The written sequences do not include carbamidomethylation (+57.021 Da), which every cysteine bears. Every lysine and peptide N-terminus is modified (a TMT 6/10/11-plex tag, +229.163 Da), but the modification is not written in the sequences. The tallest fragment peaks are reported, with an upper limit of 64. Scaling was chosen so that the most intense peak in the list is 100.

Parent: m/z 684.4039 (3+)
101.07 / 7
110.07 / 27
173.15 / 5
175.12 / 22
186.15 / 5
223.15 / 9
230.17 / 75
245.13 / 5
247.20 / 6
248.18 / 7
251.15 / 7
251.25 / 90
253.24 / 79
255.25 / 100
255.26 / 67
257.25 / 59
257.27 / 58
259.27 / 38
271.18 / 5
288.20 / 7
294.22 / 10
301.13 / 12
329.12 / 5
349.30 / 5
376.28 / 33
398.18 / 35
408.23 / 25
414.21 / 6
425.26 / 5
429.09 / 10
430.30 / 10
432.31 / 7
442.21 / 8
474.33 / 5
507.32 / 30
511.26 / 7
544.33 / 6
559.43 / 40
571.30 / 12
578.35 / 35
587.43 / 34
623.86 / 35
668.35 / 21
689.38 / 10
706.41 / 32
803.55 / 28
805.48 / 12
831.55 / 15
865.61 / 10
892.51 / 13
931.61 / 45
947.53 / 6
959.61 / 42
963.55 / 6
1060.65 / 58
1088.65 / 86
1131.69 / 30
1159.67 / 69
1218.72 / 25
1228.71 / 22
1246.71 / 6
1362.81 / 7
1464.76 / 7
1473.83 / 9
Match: KPFQEASVQAMK, firm, 99%
PTMs: only the fixed ones; Formula: C84[13C]12H158N19[15N]3O24S; Theoretical neutral mass: 2050.1854 Da; Error: +2.2 ppm; Explained intensity: 44%; Cleavages seen: 10 of 11; Measured neutral mass: 2050.190 Da; Order not shown by the fragments: P2-F3
Identified fragments: 101.07 is immonium Q, 230.17 is tag ion, 294.22 is b1++, 376.28 is y1+, 507.32 is y2+, 559.43 is a1+, 578.35 is y3+, 587.43 is b1+, 623.86 is b7++, 689.38 is y4-NH3+, 706.41 is y4+, 803.55 is a3+, 805.48 is y5+, 831.55 is b3+, 892.51 is y6+, 931.61 is a4+, 959.61 is b4+, 963.55 is y7+, 1060.65 is a5+, 1088.65 is b5+, 1218.72 is a7+, 1228.71 is b7-H2O+, 1246.71 is b7+, 1464.76 is y11+

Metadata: The specimen is from Cyprinodon variegatus. Sample conditions: run type: fraction series; material: liver; sex: male; TMT mix: 5 ethinyl estradiol 100 ng/L pools and 5 solvent control (DMSO) pools; time: 7 days exposure. Enzyme used for proteolysis: trypsin. Acquisition was done on LTQ Orbitrap Elite.